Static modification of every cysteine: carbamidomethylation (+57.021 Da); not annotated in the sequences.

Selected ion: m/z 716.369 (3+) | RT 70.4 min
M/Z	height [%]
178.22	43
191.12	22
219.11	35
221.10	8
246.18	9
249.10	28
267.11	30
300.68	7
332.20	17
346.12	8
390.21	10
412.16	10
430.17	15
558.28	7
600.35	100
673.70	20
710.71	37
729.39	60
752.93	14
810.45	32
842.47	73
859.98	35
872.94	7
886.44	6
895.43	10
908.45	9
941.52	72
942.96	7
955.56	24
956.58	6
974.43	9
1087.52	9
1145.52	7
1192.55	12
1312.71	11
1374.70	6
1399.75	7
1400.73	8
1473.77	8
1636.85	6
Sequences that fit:
1. FALACNASDK[GG]IIEPIQSR: near certain
Modified residues: a diglycine remnant of ubiquitin on K10
Formula: C92H151N27O30S
Cleavages seen: 9 of 17
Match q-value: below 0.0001
Source protein: Replication factor C subunit 2 (RFC2, P35250)
Species: Homo sapiens
Stretches of unproven order: F1-A2, C5-A7, S8-K10, P14-I15, Q16-R18
Peak assignments: 191.12 -> a2, 219.11 -> b2, 300.68 -> y5++, 332.20 -> b3, 346.12 -> int(ACN), 390.21 -> y3, 600.35 -> y5, 729.39 -> y6, 842.47 -> y7, 872.94 -> y14++, 908.45 -> y15++, 955.56 -> y8, 1192.55 -> b10, 1399.75 -> y11

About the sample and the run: Sample species: Homo sapiens. Experimental condition: strain: HEK293T; material: cells; genotype: mysterin RING finger mutant (H4014N) overexpression; extract: K-ε-GG ubiquitin remnant peptide enrichment. The proteins had been digested by trypsin. Note that the data were acquired on Orbitrap Fusion Lumos with HCD fragmentation.